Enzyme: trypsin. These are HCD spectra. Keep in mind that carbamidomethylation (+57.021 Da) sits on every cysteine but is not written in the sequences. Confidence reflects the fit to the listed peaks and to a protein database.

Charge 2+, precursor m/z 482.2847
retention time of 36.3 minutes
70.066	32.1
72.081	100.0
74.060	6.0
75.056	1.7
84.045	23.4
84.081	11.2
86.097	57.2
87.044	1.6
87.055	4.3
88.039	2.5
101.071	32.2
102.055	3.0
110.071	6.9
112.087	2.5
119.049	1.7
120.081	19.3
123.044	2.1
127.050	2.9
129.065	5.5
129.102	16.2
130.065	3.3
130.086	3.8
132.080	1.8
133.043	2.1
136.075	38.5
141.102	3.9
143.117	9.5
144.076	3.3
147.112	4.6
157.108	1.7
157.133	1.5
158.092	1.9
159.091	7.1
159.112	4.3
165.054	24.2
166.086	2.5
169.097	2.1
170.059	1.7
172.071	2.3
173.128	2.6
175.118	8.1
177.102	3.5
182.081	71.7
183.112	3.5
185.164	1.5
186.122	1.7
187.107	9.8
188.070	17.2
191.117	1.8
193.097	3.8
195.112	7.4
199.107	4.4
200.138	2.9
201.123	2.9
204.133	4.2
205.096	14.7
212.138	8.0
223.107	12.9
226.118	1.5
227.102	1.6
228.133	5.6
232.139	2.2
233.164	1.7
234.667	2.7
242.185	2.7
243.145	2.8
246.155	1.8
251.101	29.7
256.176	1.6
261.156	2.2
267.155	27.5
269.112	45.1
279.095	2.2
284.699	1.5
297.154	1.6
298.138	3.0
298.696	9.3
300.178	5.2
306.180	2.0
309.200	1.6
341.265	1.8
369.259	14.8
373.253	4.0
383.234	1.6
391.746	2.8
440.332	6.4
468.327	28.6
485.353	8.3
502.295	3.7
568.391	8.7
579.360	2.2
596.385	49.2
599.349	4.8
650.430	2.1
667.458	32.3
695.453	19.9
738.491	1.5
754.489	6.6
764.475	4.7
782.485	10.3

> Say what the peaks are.
Imm-V at 72.081 | y1 at 182.081 | Imm-L/I at 86.097 | b5 at 596.385 | y2 at 269.112 | Imm-Y at 136.075 | a6 at 667.458 | Imm-Q at 101.071 | y2-H2O at 251.101 | b4 at 468.327 | Imm-Q-NH3 at 84.045 | b6 at 695.453 | b3 at 369.259 | b7 at 782.485 | internal VS at 187.107 | b5++ at 298.696 | a5 at 568.391 | a7 at 754.489 | a4 at 440.332 | internal VQ at 228.133 | b7-H2O at 764.475 | internal VS-CO at 159.112 | internal VQ-CO at 200.138 | b7++ at 391.746 | b4++ at 234.667 | Imm-R-NH3 at 112.087 | b5-NH3 at 579.360 | internal VS-H2O at 169.097 | a3 at 341.265 | b7-NH3++ at 383.234 | b2 at 256.176

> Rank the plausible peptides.
RVLVQVSY
Match probability: 98%
Could also be: none in contention

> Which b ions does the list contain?
b2, b3, b4, b5, b6 and b7.

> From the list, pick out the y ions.
y1 and y2.

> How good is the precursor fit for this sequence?
The m/z should be 482.2847 in theory, so the error is -0.1 ppm.

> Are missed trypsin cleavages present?
1 missed, following R1.